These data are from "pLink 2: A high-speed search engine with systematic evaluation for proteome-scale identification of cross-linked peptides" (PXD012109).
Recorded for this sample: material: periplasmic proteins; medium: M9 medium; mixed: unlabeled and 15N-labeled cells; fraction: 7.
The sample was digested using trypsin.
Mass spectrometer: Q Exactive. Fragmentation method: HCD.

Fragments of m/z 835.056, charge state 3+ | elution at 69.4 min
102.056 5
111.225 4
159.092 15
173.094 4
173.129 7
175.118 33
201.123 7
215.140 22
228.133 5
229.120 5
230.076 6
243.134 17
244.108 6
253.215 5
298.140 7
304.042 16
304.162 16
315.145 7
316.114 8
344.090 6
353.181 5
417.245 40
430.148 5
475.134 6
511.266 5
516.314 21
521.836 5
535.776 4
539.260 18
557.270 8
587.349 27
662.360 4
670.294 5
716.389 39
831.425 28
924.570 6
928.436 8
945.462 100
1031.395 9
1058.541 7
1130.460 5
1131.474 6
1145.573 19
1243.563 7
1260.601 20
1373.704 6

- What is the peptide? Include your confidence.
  {"ELAGWMC(nem)DVLDSINDEAVIER": "99%"}

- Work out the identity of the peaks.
  945.46 y(8), 417.25 y(3), 716.39 y(6), 175.12 y(1), 831.43 y(7), 587.35 y(5), 215.14 a(2), 516.31 y(4), 1260.60 y(11), 1145.57 y(10), 539.26 b(5)-H2O, 243.13 b(2), 304.16 y(2), 159.09 immonium W, 1031.40 b(8), 316.11 internal DEA, 557.27 b(5), 928.44 y(8)-NH3, 1058.54 y(9), 173.13 internal SI-CO, 201.12 internal SI, 1243.56 b(10), 315.15 internal AGW, 344.09 internal C(nem)D, 475.13 internal MC(nem)D, 244.11 internal GW, 1373.70 y(12), 230.08 internal ND, 1131.47 b(9) isotope, 670.29 b(6)-H2O, 1130.46 b(9), 228.13 internal IN, 353.18 b(4)-H2O, 229.12 internal LD, 102.06 a(1)